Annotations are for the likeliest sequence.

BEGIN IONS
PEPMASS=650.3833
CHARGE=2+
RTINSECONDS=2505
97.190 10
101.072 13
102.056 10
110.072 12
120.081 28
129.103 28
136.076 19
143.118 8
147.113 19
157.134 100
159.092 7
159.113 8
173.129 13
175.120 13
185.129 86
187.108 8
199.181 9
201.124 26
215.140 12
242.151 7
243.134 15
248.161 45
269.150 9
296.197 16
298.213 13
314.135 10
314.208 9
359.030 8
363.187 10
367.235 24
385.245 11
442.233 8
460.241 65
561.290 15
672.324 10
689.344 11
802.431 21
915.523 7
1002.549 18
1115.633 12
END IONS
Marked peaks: 157.134 = a2, 185.129 = b2, 460.241 = y4, 248.161 = y2, 129.103 = y1-18, 201.124 = internal LS, 367.235 = b4-18, 802.431 = y7, 147.113 = y1, 1002.549 = y9, 296.197 = internal ILS-18, 561.290 = y5, 298.213 = b3, 173.129 = internal LS-28, 101.072 = imm. Q, 1115.633 = y10, 385.245 = b4, 689.344 = y6, 672.324 = y6-17, 314.135 = internal TPN(deam), 363.187 = y3, 314.208 = internal ILS, 442.233 = y4-18, 915.523 = y8, 242.151 = internal LQ
Peptide matches:
#1 AILSLLQTPN(deam)TK, firm
Mods: deamidation on N10
Chemical formula: C58H102N14O19
Share of listed intensity explained: 77%
Cleavages seen: 10 of 11
Neutral mass: 1298.752 Da
Order not shown by the fragments: A1-I2

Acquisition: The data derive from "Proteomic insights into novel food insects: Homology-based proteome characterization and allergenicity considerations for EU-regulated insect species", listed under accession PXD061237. The sample: material: dried whole insect powder. Digestion protease: trypsin. Instrument of acquisition: Q Exactive HF.